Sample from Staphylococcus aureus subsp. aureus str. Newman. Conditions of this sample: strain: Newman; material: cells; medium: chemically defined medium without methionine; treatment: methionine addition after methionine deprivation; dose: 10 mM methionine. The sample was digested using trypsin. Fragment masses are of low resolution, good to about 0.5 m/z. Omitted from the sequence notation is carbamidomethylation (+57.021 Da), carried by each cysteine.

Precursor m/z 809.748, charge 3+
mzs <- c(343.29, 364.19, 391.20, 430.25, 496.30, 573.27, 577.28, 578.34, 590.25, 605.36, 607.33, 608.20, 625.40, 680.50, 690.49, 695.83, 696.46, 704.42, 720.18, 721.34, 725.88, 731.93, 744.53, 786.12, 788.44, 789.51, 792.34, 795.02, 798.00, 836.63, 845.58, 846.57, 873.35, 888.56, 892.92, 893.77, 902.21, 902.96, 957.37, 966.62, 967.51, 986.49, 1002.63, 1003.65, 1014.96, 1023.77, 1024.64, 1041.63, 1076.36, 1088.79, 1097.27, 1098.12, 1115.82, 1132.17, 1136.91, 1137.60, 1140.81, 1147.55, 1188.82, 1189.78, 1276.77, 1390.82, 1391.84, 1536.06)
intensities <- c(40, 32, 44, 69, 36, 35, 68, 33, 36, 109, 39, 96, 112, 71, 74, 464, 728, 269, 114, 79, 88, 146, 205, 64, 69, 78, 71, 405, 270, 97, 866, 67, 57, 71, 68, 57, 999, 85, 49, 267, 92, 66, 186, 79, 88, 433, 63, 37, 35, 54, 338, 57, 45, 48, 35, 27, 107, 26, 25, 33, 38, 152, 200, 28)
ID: FSFNELTTENEINAIVAEIHK[+8.0142], probability 99%
Molecular formula: C102[13C]6H167N25[15N]2O36 | Calculated mass: 2426.2209 Da | Protein match: cysteine desulfurase (NWMN_1524, A0A0H3KD37) | Residues: 351-371 | Observed mass: 2426.222 Da | Residues whose order the peaks leave open: E9-E11, A14-I15, A17-K21
Peak identities: {"b3-H2O+": 364.19, "b4+": 496.30, "y5+": 605.36, "b5-H2O+": 607.33, "b5-NH3+": 608.20, "b5+": 625.40, "y6+": 704.42, "b6-H2O+": 720.18, "y19-H2O+++": 725.88, "y19+++": 731.93, "y13++": 744.53, "y14++": 795.02, "y15-H2O++": 836.63, "y15++": 845.58, "y8+": 888.56, "y16++": 902.21, "y17++": 966.62, "y9+": 1002.63, "y9+ isotope": 1003.65, "y18-H2O++ or y18-NH3++": 1014.96, "y18++": 1023.77, "y19++": 1097.27, "y10+": 1115.82, "y20++": 1140.81}